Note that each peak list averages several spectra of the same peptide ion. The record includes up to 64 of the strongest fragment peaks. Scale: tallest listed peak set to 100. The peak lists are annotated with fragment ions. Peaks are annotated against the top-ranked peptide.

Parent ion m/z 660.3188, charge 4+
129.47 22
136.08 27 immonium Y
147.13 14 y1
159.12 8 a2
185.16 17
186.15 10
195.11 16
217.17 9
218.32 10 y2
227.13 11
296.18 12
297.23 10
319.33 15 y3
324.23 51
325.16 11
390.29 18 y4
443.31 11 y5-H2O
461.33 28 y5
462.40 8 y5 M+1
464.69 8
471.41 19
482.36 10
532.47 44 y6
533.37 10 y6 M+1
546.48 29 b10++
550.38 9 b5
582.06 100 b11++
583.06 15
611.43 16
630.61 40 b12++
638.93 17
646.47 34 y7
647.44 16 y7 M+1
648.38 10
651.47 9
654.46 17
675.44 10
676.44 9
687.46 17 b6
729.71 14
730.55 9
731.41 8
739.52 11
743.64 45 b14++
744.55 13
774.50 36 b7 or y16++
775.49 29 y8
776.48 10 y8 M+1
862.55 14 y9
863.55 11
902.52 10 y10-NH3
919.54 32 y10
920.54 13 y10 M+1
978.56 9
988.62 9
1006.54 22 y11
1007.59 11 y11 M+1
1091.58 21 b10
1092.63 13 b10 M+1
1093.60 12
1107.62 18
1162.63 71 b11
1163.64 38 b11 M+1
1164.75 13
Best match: ADLLHHSPGYAPPEFSGSENAAATAK, probability 0.98
PTMs: none; Matched intensity: 65%; Order taken from the database: A1-H5, S7-Y10, P13-E14

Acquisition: The sample was sourced from Zea mays. The peptide ions were fragmented by HCD. The fragment scans are low resolution (about ±0.5 m/z).